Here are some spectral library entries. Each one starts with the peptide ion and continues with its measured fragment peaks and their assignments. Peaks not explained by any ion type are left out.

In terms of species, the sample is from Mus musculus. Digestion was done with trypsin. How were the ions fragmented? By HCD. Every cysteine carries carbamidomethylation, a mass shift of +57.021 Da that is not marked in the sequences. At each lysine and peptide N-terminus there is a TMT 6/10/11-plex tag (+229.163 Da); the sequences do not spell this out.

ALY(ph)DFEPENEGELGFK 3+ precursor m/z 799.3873
102.055, int 2530 "imm(E)" / 120.081, int 5399 "imm(F)" / 136.075, int 2219 "imm(Y)" /
199.107, int 1927 "int(EP-CO)" / 209.092, int 776 "int(EP-H2O)" / 216.042, int 1873 "imm(Y(ph))" /
216.098, int 352 "int(EN-CO)" / 226.082, int 669 "int(EN-H2O)" / 227.102, int 2677 "int(EP)" /
230.170, int 8425 "tag ion" / 244.092, int 1977 "int(EN)" / 273.211, int 1299 "a1" /
277.117, int 610 "int(FE)" / 301.113, int 584 "int(NEG)" / 301.206, int 2561 "b1" /
341.145, int 2637 "int(PEN)" / 376.274, int 7836 "y1" / 414.290, int 1243 "b2" /
470.186, int 1348 "int(EPEN)" / 523.343, int 4262 "y2" / 527.209, int 316 "int(PENEG)" /
580.366, int 10000 "y3" / 657.321, int 1513 "b3" / 693.448, int 3403 "y4" /
772.347, int 5706 "b4" / 822.490, int 331 "y5" / 879.513, int 2481 "y6" /
891.421, int 1059 "a5" / 919.417, int 2754 "b5" / 990.545, int 523 "y7-H2O" /
1008.553, int 792 "y7" / 1020.461, int 1881 "a6" / 1030.437, int 539 "b6-H2O" /
1048.455, int 8158 "b6" / 1122.597, int 677 "y8" / 1274.552, int 732 "b8"
Certainty: 99%